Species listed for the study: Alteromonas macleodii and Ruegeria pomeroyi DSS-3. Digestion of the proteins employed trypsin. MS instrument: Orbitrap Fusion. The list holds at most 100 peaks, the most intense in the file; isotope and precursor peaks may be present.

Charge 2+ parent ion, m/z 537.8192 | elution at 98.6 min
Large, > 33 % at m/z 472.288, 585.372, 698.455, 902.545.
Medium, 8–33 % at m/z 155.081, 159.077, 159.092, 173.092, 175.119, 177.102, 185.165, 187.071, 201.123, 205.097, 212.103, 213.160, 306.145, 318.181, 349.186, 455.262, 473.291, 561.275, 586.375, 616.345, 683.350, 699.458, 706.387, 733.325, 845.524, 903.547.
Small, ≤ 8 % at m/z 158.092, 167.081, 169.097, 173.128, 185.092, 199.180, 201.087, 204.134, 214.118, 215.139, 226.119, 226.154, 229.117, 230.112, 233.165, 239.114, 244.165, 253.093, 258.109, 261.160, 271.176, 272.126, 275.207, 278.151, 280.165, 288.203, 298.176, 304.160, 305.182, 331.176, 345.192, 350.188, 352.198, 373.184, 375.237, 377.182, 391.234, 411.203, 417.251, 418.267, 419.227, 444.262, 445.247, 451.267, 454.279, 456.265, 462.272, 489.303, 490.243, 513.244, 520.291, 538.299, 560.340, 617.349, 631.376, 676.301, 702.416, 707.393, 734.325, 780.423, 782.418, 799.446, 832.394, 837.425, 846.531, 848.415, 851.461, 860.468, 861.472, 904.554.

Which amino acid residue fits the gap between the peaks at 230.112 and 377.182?
The difference is 147.070, which corresponds to phenylalanine (F), residue mass 147.068.

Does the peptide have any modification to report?
Negative.

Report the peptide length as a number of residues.
A total of 10 residues.

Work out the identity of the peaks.
  175.119 y1
  288.203 y2
  375.237 y3
  472.288 y4
  585.372 y5
  698.455 y6
  845.524 y7
  902.545 y8
  173.092 b2
  230.112 b3
  377.182 b4
  158.092 y1-NH3
  271.176 y2-NH3
  454.279 y4-H2O
  455.262 y4-NH3
  155.081 b2-H2O
  212.103 b3-H2O
  349.186 a4
  159.077 internal TG
  167.081 internal PS-H2O
  173.128 internal SI-CO
  177.102 internal GF-CO
  185.092 internal PS
  201.123 internal SI
  205.097 internal GF
  233.165 internal FL-CO
  261.160 internal FL
  280.165 internal IPS-H2O
  298.176 internal IPS
  306.145 internal TGF
  318.181 internal GFL
  419.227 internal TGFL
  350.188 a4 M+1
  456.265 y4-NH3 M+1
  473.291 y4 M+1
  586.375 y5 M+1
  699.458 y6 M+1
  846.531 y7 M+1
  903.547 y8 M+1
  904.554 y8 M+2

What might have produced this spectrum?
ATGFLIPSIR
Estimated probability: 0.99
Probably co-isolated: THLVSPAMAAAAALTGK [z=3] - y2 204.134, b2 239.114, y3 305.182, b3 352.198, y4 418.267, b4 451.267, y5 489.303, b5 538.299, y6 560.340, y7 631.376, y8 702.416, b7 706.387, b8 837.425